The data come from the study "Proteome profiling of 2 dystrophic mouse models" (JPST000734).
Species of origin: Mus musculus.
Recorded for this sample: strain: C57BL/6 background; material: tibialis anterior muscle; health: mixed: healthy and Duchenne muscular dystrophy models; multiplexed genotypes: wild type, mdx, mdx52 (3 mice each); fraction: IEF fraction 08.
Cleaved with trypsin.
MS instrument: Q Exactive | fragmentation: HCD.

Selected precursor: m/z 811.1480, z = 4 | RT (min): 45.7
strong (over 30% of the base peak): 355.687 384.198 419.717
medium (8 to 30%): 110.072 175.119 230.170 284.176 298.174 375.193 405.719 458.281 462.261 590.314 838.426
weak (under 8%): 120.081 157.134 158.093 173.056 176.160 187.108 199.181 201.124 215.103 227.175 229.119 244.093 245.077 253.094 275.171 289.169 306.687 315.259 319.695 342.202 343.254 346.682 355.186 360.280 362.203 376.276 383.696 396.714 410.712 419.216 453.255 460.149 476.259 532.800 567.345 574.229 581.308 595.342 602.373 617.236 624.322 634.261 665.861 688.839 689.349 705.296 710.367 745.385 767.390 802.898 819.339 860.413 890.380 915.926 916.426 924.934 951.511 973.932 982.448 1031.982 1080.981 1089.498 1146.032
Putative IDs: {"(+229.16)-LDHDGAILDVDEDDIEK(+229.16)ANAPSC(+57.02)DR": "high"}
PTMs: a TMT 6/10/11-plex tag on the N-terminus, a TMT 6/10/11-plex tag on K17 and carbamidomethylation on C23
Chemical formula: C129[13C]8H219N35[15N]2O51S
Monoisotopic mass: 3240.5610 Da
Precursor mass error: +0.6 ppm
Protein match: Unconventional myosin-XVIIIa (Myo18a, Q9JMH9)
Order not shown by the fragments: P21-D24
Annotation: y1 +R = 175.12, y5 = 634.26, y6 +A = 705.30, y7 +N = 819.34, y8 +A = 890.38, y9(2+) +K(+229.16) = 624.32, y10(2+) +E = 688.84, y11(2+) +I = 745.39, y12(2+) +D = 802.90, y13(2+) +D = 860.41, y14(2+) +E = 924.93, y15(2+) +D = 982.45, y16(2+) +V = 1031.98, y17(2+) +D = 1089.50, y18(2+) +L = 1146.03, b1 +(+229.16)-L = 343.25, b2 +D = 458.28, b3 +H = 595.34, b3(2+) = 298.17, b4 +D = 710.37, b4(2+) = 355.69, b5 +G = 767.39, b5(2+) = 384.20, b6 +A = 838.43, b6(2+) = 419.72, b7 +I = 951.51, b7(2+) = 476.26, b8(2+) +L = 532.80, b9(2+) +D = 590.31, y1-NH3 = 158.09, y5-NH3 = 617.24, y14-H2O(2+) = 915.93, y14-NH3(2+) = 916.43, y15-NH3(2+) = 973.93, y17-NH3(2+) = 1080.98, b3-H2O(2+) = 289.17, b4-H2O(2+) = 346.68, b5-H2O(2+) = 375.19, b6-H2O(2+) = 410.71, b9-H2O(2+) = 581.31, a1 = 315.26, a3 = 567.35, int(DG) = 173.06, int(DV-CO) = 187.11, int(IL-CO) = 199.18, int(LD-CO) = 201.12, int(DV) = 215.10, int(IL) = 227.18, int(LD) = 229.12, int(DGA) = 244.09, int(DE) = 245.08, int(DH) = 253.09, int(ILD) = 342.20, int(PSC(+57.02)D) = 460.15, imm H = 110.07, whole tag = 230.17